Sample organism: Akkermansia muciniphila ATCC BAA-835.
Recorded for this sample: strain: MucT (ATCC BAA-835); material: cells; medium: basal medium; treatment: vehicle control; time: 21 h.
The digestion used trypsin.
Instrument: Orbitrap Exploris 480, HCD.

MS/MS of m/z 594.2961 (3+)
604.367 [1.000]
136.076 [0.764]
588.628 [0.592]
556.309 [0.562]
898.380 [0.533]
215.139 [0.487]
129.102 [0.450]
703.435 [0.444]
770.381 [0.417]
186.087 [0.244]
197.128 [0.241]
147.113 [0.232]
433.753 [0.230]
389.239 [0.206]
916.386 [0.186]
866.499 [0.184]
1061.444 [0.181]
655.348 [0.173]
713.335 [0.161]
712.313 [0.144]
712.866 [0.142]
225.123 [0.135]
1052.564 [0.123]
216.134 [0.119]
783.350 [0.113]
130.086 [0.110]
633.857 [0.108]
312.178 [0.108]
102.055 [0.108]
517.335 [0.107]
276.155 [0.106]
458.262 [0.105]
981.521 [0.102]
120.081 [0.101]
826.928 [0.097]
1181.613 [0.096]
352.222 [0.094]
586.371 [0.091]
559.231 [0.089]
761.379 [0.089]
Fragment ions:
147.113  y1
713.335  y12++
186.087  b2
129.102  y1-H2O
130.086  y1-NH3
588.628  precursor-NH3+++
136.076  Y immonium
ID: GQVAMSYDNGKTWPVK
Confidence in the match: tentative, 60%
Next best: anything else - tentative, 40%